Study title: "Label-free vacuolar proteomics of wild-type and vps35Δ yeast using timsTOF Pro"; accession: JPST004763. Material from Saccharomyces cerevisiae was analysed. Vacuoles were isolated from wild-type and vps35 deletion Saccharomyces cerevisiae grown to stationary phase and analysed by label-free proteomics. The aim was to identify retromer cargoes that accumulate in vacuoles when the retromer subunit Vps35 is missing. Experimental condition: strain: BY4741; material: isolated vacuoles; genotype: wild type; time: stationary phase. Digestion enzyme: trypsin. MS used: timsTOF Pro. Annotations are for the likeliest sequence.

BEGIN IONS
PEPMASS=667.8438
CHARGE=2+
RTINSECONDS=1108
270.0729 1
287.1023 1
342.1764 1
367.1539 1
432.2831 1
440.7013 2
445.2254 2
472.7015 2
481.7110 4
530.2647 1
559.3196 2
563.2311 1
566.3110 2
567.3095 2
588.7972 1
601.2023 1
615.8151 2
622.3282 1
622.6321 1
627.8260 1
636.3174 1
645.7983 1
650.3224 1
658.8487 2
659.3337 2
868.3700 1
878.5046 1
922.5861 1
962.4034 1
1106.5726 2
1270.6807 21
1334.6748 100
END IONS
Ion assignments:
601.20	b5
962.40	b8 +FLT
481.71	b8++
472.70	b8-H2O++
658.85	p-H2O++
659.33	p-NH3++
1334.67	p
Sequence: HNDSM(+15.99)FLTLLK [low, 60%]
Neutral mass: 1333.673 Da